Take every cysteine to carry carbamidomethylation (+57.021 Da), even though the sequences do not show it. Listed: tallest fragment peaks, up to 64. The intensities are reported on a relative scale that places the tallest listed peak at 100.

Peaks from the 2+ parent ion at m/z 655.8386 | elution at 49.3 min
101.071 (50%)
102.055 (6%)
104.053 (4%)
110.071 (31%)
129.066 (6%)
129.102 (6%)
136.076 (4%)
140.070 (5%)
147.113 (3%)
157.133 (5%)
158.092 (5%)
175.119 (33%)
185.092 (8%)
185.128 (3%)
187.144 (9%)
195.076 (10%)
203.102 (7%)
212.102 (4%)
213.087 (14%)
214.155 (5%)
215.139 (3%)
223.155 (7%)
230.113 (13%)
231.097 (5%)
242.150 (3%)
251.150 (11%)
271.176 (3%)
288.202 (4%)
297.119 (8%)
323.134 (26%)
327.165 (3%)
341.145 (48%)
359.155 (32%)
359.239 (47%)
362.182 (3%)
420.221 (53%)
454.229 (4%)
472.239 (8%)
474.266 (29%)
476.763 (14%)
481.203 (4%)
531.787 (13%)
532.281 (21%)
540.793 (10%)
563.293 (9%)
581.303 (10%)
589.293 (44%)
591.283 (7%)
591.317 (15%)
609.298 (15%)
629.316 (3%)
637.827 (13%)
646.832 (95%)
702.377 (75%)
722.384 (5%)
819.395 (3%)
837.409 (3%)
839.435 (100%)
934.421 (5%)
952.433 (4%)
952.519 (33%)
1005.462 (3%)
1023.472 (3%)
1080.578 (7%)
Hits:
* ETQLHLDDALR (prob. 0.99)
Modifications: none
Elemental formula: C55H91N17O20
Calculated monoisotopic mass: 1309.6626 Da
Precursor mass error: +0.0 ppm
Intensity explained: 88%
Cleavages seen: 10 of 10
Source protein: Myosin-8 (MYH8, P13535)
Location: 1655-1665
Protein's organism: Homo sapiens
Stretches of unproven order: none
Peak identities:
- 101.071: imm(Q)
- 102.055: a1
- 110.071: imm(H)
- 157.133: internal-AL-CO
- 158.092: y1-NH3
- 175.119: y1
- 185.128: internal-AL
- 203.102: a2
- 212.102: internal-TQ-H2O
- 213.087: b2-H2O
- 214.155: internal-QL-CO
- 223.155: internal-LH-CO
- 230.113: internal-TQ
- 231.097: b2
- 242.150: internal-QL
- 251.150: internal-LH
- 271.176: y2-NH3
- 288.202: y2
- 341.145: b3-H2O
- 359.155: b3
- 359.239: y3
- 420.221: y7^2+
- 454.229: b4-H2O
- 472.239: b4
- 474.266: y4
- 476.763: y8^2+
- 481.203: internal-HLDD
- 531.787: y9-H2O^2+
- 532.281: y9-NH3^2+
- 540.793: y9^2+
- 581.303: a5
- 589.293: y5
- 591.283: b5-H2O
- 591.317: y10^2+
- 609.298: b5
- 646.832: precursor-H2O^2+
- 702.377: y6
- 722.384: b6
- 819.395: b7-H2O
- 837.409: b7
- 839.435: y7
- 934.421: b8-H2O
- 952.433: b8
- 952.519: y8
- 1005.462: b9-H2O
- 1023.472: b9
- 1080.578: y9

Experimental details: Organism: Homo sapiens. The study tests whether neural progenitor cells derived from patient induced pluripotent stem cells model a homoplasmic MT-ATP6 mitochondrial DNA mutation, and uses them for phenotype-based drug screening. The proteomics runs profile seven cell samples, each measured as a single unfractionated run and as strong cation exchange fractions. The enzyme used for digestion was trypsin. Fragment ions were generated by HCD.